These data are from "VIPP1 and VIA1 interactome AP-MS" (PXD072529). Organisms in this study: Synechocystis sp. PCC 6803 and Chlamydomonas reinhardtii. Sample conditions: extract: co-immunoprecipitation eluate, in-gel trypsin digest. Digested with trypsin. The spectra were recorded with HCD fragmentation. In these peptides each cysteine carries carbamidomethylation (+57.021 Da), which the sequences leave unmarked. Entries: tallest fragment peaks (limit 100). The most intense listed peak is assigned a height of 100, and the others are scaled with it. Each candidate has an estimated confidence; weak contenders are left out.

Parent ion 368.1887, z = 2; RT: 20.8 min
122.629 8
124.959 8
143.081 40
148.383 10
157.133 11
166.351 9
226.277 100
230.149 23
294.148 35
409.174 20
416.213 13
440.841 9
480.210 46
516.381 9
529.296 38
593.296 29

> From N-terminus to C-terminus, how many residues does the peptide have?
The peptide is 7 residues long.

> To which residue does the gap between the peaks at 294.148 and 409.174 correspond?
Gap: 115.026 | Match: aspartate (D) | Residue mass: 115.027

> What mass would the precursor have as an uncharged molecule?
Computed: 734.363 Da. Method: (m/z − 1.00728) × 2.

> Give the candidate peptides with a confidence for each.
1) AALADM[Oxidation]K | 0.99

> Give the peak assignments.
y2 at 294.148, y3 at 409.174, y4 at 480.210, y5 at 593.296, b2 at 143.081, y2-CH4SO at 230.149, y4-CH4SO at 416.213, y5-CH4SO at 529.296